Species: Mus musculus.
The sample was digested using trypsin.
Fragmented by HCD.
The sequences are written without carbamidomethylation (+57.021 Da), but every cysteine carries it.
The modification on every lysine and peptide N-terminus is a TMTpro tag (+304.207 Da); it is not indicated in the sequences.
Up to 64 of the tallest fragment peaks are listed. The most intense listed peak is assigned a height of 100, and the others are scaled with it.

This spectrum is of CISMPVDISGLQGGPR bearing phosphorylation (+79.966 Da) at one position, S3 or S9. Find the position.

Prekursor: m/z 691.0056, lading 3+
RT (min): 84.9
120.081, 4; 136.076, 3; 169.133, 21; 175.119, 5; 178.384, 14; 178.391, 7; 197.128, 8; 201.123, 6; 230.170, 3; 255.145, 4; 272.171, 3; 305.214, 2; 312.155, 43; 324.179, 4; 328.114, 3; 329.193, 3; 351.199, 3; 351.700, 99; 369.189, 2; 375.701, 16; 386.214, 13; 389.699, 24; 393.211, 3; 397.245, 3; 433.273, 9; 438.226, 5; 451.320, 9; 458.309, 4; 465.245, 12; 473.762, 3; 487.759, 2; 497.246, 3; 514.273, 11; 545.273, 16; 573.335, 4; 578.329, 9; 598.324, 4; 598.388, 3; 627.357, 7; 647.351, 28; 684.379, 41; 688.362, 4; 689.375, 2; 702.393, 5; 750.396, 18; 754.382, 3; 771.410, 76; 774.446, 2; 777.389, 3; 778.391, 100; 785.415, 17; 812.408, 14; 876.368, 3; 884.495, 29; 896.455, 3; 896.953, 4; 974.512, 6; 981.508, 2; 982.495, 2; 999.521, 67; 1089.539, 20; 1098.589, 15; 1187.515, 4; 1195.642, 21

On the basis of y8 at 771.410, y9 at 884.495 and y10 at 999.521, the site that fits is S3, not S9. The modification is assigned to S3: CIS[Phospho]MPVDISGLQGGPR.

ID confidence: 99%
Ion assignments:
- 169.133: PV-CO internal
- 175.119: y1
- 197.128: PV internal
- 201.123: IS internal
- 255.145: y2-NH3
- 272.171: y2
- 305.214: whole tag
- 312.155: PVD internal
- 329.193: y3
- 369.189: y4-NH3
- 386.214: y4
- 465.245: b1
- 497.246: y5-NH3
- 514.273: y5
- 578.329: b2
- 598.324: y12++
- 627.357: y6
- 647.351: b3-H3PO4
- 684.379: y7
- 754.382: y8-NH3
- 771.410: y8
- 778.391: b4-H3PO4
- 876.368: b4
- 884.495: y9
- 974.512: b6-H3PO4
- 981.508: y10-H2O
- 982.495: y10-NH3
- 999.521: y10
- 1089.539: b7-H3PO4
- 1098.589: y11
- 1187.515: b7
- 1195.642: y12